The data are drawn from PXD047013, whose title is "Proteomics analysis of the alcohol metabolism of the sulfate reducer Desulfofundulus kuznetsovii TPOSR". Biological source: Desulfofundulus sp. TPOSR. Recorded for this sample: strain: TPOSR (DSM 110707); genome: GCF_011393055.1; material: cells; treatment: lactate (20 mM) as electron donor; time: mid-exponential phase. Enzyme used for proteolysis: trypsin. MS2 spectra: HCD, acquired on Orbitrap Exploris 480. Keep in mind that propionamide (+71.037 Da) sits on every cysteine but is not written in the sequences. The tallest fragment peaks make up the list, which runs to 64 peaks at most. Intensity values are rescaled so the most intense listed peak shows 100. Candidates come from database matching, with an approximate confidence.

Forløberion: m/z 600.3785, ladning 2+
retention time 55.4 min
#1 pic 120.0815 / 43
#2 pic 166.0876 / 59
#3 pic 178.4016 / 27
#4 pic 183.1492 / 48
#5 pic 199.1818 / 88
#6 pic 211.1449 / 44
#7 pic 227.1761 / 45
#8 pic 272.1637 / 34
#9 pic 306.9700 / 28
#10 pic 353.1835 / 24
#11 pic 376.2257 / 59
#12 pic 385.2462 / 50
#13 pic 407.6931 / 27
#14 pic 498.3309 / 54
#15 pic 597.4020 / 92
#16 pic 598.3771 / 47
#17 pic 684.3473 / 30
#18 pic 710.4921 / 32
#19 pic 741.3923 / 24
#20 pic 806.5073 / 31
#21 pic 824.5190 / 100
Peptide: LITGLVINPLF
Confidence: 99%
Alternative assignments: none found
Matched intensity: 79%
Bonds covered: 7 of 10
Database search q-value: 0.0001
Source protein: Uncharacterized conserved protein, DUF1015 family (SAMN02745219_02445, A0A1M6IWM8)
Residues: 442-452
Residues the ladder does not order: T3-G4, P9-L10
Fragment assignments: 120.0815 (immonium F) | 166.0876 (y1) | 183.1492 (int PL-CO) | 199.1818 (a2) | 211.1449 (int PL) | 227.1761 (b2) | 272.1637 (int ITG) | 376.2257 (y3) | 385.2462 (b4) | 498.3309 (b5) | 597.4020 (b6) | 710.4921 (b7) | 806.5073 (b8-H2O) | 824.5190 (b8)